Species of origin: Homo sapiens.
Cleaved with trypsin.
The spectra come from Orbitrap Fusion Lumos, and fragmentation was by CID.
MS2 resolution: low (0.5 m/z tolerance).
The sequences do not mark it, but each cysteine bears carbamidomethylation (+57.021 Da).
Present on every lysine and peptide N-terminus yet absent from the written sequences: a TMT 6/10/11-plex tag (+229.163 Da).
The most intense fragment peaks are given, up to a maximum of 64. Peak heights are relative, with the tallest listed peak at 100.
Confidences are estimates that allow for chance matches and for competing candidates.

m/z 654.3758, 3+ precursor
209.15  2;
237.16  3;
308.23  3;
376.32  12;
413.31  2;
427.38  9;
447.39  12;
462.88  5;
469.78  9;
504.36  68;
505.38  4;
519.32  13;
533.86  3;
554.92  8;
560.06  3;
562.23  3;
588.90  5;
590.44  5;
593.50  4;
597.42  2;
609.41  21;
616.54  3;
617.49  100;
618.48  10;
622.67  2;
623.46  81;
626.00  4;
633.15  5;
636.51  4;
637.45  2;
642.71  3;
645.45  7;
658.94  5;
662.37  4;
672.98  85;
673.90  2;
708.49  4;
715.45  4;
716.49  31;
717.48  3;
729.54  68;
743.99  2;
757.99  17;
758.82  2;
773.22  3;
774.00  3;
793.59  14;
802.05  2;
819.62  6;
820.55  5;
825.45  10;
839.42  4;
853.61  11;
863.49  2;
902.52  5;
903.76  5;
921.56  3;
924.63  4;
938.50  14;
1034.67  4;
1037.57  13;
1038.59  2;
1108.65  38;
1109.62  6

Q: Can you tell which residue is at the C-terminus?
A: K, that is, lysine.

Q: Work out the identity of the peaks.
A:
376.32  y1
447.39  y2
504.36  y3
617.49  y4
716.49  y5
853.61  y6
427.38  y6 2+
924.63  y7
462.88  y7 2+
802.05  y13 2+
662.37  b4
825.45  b5
938.50  b6
469.78  b6 2+
1037.57  b7
519.32  b7 2+
1108.65  b8
554.92  b8 2+
623.46  b9 2+
672.98  b10 2+
729.54  b11 2+
757.99  b12 2+
793.59  b13 2+
618.48  y4 13C
717.48  y5 13C
1038.59  b7 13C
1109.62  b8 13C

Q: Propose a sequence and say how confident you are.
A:
#1 ESSEYIVAHVLGAK	99%

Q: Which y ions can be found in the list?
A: y1, y2, y3, y4, y5, y6, y7 and y13.

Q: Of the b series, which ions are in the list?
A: b4, b5, b6, b7, b8, b9, b10, b11, b12 and b13.

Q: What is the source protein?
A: MTRF1L release factor glutamine methyltransferase (HEMK1, Q9Y5R4), residues 62 to 75.

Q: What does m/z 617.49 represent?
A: m/z 617.49 is y4: the last 4 residues (LGAK), charge 1+.